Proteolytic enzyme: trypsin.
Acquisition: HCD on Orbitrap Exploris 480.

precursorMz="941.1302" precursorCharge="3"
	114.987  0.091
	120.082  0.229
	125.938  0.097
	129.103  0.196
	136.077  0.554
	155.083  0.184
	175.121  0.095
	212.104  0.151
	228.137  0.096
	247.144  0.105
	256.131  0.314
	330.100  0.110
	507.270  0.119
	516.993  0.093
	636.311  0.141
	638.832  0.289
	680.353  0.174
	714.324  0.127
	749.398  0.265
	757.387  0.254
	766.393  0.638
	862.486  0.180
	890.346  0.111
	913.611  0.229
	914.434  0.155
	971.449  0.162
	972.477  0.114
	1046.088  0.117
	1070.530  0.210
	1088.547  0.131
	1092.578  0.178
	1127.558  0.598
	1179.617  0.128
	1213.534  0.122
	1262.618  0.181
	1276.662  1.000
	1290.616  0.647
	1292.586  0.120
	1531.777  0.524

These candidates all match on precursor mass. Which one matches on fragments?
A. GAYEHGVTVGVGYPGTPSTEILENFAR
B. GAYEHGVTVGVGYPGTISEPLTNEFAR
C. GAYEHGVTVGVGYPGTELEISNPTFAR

Answer: A

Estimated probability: 90%
Identified fragments: 175.121 y1, 507.270 y4, 636.311 y5, 749.398 y6, 862.486 y7, 1092.578 y9, 1179.617 y10, 1276.662 y11, 638.832 y11(2+), 1531.777 y14, 766.393 y14(2+), 714.324 b7, 914.434 b9, 971.449 b10, 1070.530 b11, 1127.558 b12, 1290.616 b13, 680.353 y12-H2O(2+), 757.387 y14-H2O(2+), 1262.618 a13, 155.083 PG internal, 256.131 PGT internal, 120.082 imm(F), 136.077 imm(Y)